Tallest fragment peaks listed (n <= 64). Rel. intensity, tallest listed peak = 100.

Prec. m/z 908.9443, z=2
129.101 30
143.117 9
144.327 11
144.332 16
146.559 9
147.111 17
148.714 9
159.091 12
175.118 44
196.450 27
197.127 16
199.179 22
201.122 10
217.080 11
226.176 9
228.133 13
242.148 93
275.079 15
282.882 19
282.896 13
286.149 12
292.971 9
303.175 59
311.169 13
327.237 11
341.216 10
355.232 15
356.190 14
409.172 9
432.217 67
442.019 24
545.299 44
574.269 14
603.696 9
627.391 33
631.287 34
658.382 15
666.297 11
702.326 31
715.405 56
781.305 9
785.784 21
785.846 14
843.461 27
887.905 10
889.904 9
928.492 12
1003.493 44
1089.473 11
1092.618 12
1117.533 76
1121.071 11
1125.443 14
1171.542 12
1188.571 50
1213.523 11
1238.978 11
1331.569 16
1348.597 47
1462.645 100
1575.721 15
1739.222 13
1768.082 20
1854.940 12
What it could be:
1. GALINC(cam)ANC(cam)QGLLEQR (99%)
Error: +1.1 ppm | Explained intensity: 58% | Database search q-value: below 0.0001 | Order not shown by the fragments: G1-L3
Peak identities: y12 at 1462.645; b3 at 242.148; y9 at 1117.533; y3 at 432.217; y2 at 303.175; y6 at 715.405; y10 at 1188.571; y11 at 1348.597; y8 at 1003.493; y4 at 545.299; y1 at 175.118; y7 at 843.461; y11-17 at 1331.569; y5 at 658.382; y13 at 1575.721; internal-NC(cam) at 275.079; b4 at 355.232; internal-IN at 228.133; y10-17 at 1171.542; y2-17 at 286.149; a4 at 327.237; y11-17^2 at 666.297; internal-LIN at 341.216

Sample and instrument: Taxon: Sparus aurata. Conditions of this sample: material: skin mucus; treatment: repeated net-handling. Enzymatic digestion was performed using trypsin. Source instrument: Q Exactive.